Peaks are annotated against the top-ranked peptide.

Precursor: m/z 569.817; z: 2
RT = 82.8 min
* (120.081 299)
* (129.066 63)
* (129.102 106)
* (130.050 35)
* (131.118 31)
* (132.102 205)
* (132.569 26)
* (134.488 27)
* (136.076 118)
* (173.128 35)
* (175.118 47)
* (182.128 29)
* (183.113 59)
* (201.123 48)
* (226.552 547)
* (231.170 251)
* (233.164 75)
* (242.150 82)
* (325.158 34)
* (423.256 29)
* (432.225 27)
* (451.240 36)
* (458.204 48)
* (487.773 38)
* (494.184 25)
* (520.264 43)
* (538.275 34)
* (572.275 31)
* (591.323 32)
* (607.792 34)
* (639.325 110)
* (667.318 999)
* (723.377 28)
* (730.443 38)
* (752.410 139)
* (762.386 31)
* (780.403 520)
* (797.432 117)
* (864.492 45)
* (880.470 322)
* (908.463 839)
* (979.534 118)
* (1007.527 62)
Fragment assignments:
- 132.102: y1+ +L
- 231.170: y2+ +V
- 451.240: b3+ +RFF
- 538.275: b4+ +S
- 667.318: b5+ +E
- 780.403: b6+ +I
- 908.463: b7+ +Q
- 1007.527: b8+ +V
- 520.264: b4-H2O+
- 325.158: b5-H2O++
- 762.386: b6-H2O+
- 423.256: a3+
- 639.325: a5+
- 752.410: a6+
- 880.470: a7+
- 979.534: a8+
- 242.150: int(IQ)
- 120.081: imm. F
Suggested sequence: RFFSEIQVL [high]
Modified residues: none
Formula: C54H83N13O14
Explained intensity: 71%
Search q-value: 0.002
Species: Fervidobacterium changbaicum
Observed mass: 1137.619 Da
Peptide ends: one end was not made by the enzyme
Residues the ladder does not order: R1-F3

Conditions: The specimen is from Fervidobacterium changbaicum. Experimental condition: strain: CBS-1; genome: CP026721. The protease here was trypsin. Spectrometer: Orbitrap Exploris 480.